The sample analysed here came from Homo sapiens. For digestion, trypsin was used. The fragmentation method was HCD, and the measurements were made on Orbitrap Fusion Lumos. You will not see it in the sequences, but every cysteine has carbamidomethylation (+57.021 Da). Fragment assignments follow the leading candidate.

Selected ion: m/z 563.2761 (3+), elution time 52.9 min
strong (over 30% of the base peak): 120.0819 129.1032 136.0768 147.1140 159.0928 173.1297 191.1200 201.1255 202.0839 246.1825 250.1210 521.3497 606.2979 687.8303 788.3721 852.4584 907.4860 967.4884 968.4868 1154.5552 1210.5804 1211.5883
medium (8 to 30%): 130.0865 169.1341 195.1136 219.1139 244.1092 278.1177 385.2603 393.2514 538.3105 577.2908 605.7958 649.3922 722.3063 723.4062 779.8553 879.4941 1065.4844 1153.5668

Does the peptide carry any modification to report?
Yep: deamidation on Q8.

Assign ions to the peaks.
- 147.1140: y1
- 246.1825: y2
- 393.2514: y3
- 521.3497: y4
- 723.4062: y6
- 852.4584: y7
- 967.4884: y8
- 1153.5668: y9
- 577.2908: y9^2+
- 1210.5804: y10
- 605.7958: y10^2+
- 201.1255: b2
- 129.1032: y1-H2O
- 130.0865: y1-NH3
- 173.1297: a2
- 202.0839: int(SN)
- 244.1092: int(GW)
- 250.1210: int(NY-CO)
- 278.1177: int(NY)
- 120.0819: imm(F)
- 136.0768: imm(Y)
- 159.0928: imm(W)
- 968.4868: y8 M+1

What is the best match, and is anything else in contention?
ISNYGWDQ[+0.9840]SDKFVK
Chance of being right: 0.99

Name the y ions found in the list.
y1, y2, y3, y4, y6, y7, y8, y9 and y10.

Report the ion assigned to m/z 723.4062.
The peak at m/z 723.4062 belongs to y6, i.e. the last 6 residues (SDKFVK), charge 1+.